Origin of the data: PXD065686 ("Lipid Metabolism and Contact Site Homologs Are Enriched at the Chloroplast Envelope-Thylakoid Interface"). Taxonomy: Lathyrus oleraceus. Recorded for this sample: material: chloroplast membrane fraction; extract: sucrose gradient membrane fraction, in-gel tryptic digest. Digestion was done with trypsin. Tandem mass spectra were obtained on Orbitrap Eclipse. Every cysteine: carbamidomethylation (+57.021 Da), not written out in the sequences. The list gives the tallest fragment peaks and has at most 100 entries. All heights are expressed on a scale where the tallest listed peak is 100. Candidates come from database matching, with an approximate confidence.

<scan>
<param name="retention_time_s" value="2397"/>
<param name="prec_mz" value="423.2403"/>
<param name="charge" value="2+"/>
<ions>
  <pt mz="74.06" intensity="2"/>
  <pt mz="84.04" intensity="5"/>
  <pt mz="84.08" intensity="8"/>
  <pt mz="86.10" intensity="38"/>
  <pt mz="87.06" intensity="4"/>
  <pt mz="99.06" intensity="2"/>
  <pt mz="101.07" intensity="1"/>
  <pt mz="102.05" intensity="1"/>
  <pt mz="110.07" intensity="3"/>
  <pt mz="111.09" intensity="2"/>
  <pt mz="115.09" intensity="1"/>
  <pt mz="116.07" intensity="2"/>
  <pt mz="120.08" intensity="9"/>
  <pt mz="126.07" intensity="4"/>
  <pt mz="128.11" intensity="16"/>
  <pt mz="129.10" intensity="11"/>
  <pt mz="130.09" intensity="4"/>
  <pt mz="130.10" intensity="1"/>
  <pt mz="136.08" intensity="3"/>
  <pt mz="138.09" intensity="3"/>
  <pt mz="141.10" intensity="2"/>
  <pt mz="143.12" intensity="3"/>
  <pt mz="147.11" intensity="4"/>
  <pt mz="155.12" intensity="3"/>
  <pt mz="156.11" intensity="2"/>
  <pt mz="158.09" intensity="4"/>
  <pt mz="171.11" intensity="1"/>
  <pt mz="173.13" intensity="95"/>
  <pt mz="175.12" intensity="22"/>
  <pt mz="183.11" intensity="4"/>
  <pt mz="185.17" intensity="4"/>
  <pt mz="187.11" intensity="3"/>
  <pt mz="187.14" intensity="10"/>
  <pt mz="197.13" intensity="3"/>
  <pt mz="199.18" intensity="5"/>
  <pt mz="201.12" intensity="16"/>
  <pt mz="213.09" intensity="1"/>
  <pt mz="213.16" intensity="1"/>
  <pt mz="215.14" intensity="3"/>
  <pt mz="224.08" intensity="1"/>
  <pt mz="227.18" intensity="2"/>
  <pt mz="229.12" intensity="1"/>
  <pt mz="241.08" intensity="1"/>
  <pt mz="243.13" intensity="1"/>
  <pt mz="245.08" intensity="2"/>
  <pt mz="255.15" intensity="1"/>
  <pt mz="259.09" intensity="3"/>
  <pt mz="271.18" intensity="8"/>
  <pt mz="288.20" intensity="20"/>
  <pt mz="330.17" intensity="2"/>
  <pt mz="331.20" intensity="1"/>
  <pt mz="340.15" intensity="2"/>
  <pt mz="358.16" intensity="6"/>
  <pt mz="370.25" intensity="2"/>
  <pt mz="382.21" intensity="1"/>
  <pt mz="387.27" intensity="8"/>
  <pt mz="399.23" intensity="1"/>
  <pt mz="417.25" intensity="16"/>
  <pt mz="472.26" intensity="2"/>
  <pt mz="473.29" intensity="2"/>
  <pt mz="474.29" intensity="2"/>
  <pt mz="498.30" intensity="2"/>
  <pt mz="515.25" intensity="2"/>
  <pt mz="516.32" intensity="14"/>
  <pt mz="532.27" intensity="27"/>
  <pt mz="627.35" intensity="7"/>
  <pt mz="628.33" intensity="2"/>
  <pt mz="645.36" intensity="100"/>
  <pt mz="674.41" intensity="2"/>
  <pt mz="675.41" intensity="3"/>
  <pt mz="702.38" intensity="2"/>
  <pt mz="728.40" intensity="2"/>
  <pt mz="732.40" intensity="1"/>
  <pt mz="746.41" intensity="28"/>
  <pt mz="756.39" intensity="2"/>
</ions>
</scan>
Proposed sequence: VTEVELR - 98%
Chemical formula: C36H64N10O13; Monoisotopic mass: 844.4654 Da; Precursor error: +0.7 ppm; Intensity explained: 68%; Protein: Coiled-coil domain-containing protein (KIW84_050018, A0A9D5ABG0); Position in protein: 101-107
Fragment assignments: y5 = 645.36; a2 = 173.13; immonium L/I = 86.10; y6 = 746.41; y1 = 175.12; y2 = 288.20; b2 = 201.12; y3 = 417.25; y4 = 516.32; y2-NH3 = 271.18; y5-H2O = 627.35; internal EVE = 358.16; immonium E-H2O = 84.04; y1-NH3 = 158.09; b2-H2O = 183.11; internal EL-CO = 215.14; y5-NH3 = 628.33; internal EVE-H2O = 340.15; b3 = 330.17; y6-H2O = 728.40; y4-H2O = 498.30; immonium T = 74.06; immonium E = 102.05; internal EV = 229.12; y3-H2O = 399.23; internal EL = 243.13